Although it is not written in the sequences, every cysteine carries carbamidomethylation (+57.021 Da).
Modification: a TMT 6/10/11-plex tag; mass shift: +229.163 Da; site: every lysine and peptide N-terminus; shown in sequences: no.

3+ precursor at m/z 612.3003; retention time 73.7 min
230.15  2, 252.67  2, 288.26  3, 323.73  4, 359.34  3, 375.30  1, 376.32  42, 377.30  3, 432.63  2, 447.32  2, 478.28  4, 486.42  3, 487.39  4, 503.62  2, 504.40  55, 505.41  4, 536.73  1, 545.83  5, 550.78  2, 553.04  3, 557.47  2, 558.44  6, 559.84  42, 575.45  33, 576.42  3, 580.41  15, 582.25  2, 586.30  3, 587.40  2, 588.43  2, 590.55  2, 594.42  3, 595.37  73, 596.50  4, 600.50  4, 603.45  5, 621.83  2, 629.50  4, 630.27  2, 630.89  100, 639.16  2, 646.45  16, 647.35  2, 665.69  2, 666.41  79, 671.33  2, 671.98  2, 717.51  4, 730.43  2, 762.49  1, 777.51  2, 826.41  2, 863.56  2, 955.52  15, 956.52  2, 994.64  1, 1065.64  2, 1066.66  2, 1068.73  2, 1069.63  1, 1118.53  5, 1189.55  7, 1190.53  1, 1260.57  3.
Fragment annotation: 630.89 [b8^2], 666.41 [b3 or b9^2], 595.37 [b7^2], 504.40 [y2], 559.84 [b6^2], 376.32 [y1], 575.45 [y3], 646.45 [y4], 955.52 [b5], 1189.55 [b7], 558.44 [y3-NH3], 1118.53 [b6], 717.51 [y5], 323.73 [y4^2], 487.39 [y2-NH3], 629.50 [y4-NH3], 478.28 [b5^2], 288.26 [y3^2], 377.30 [y1 iso1], 1260.57 [b8], 486.42 [y2-H2O], 586.30 [b7-H2O^2], 730.43 [b10^2], 863.56 [y6-NH3], 956.52 [b5 iso1], 647.35 [y4 iso1], 826.41 [b4], 1190.53 [b7 iso1]
Best hit: CEFCEYAAAQK
How sure: confident, 99%
Elemental formula: C74[13C]8H125N17[15N]2O24S2; Precursor error: -0.3 ppm; Matched intensity: 84%; Cleavages seen: 7 of 10; Organism: Homo sapiens; Precursor neutral mass: 1833.879 Da

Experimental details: Sample species: Homo sapiens. Urea lysis, reduction/alkylation, methanol/chloroform precipitation, LysC/trypsin digestion, TMT 11-plex labelling, high-pH reversed-phase fractionation into 24 pooled fractions; nanoLC 190 min gradient on Orbitrap Fusion Lumos. Experimental condition: run type: fraction series; strain: Jurkat; material: cells; health: T-cell acute lymphoblastic leukemia cell line; time: 4 hours; tmt channels: vehicle (DMSO) x3, ALV1 1 µM, ALV2 1 µM; fraction: 21. Digestion protease: trypsin. Mass spectrometer Orbitrap Fusion Lumos, fragmentation CID. Fragment m/z values are accurate only to about 0.5.